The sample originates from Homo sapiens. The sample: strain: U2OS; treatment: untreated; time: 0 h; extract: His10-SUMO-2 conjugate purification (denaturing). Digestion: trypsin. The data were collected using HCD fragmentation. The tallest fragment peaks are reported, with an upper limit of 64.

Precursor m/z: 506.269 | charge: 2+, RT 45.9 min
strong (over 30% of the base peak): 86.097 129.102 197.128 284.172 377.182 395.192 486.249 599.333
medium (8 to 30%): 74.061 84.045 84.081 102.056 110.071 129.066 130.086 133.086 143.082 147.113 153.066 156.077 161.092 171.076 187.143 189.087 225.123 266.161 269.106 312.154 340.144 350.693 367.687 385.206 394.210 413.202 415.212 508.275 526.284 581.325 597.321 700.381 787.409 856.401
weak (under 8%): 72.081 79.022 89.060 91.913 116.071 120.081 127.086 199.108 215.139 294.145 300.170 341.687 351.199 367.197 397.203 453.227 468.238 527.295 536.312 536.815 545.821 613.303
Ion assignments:
| m/z | ion |
|---|---|
| 486.249 | y4 |
| 197.128 | a2 |
| 599.333 | y5 |
| 86.097 | imm L/I |
| 395.192 | b4-H2O |
| 284.172 | y2 |
| 129.102 | y1-H2O |
| 147.113 | y1 |
| 394.210 | y7 2+ |
| 415.212 | y3 |
| 110.071 | imm H |
| 700.381 | y6 |
| 84.081 | imm K-NH3 |
| 266.161 | y2-H2O |
| 171.076 | ST-H2O internal |
| 225.123 | b2 |
| 161.092 | ST-CO internal |
| 413.202 | b4 |
| 787.409 | y7 |
| 189.087 | ST internal |
| 508.275 | b5-H2O |
| 269.106 | MH internal |
| 340.144 | AMH internal |
| 312.154 | b3 |
| 130.086 | y1-NH3 |
| 74.061 | imm T |
| 187.143 | TL-CO internal |
| 385.206 | y7-H2O 2+ |
| 526.284 | b5 |
| 350.693 | y6 2+ |
| 84.045 | a1 |
| 597.321 | b6 |
| 468.238 | y4-H2O |
| 300.170 | y5 2+ |
| 453.227 | LAMH internal |
| 294.145 | b3-H2O |
| 397.203 | y3-H2O |
| 215.139 | TL internal |
| 341.687 | y6-H2O 2+ |
Ranked matches:
1) [Gln->pyro-Glu]-QISTLAMHK (very strong)
Explained intensity: 81% | Bonds covered: 7 of 8 | From protein: Zinc finger protein 143 (ZNF143, P52747) | Position in protein: 428-436 | Species: Homo sapiens | Order taken from the database: Q1-I2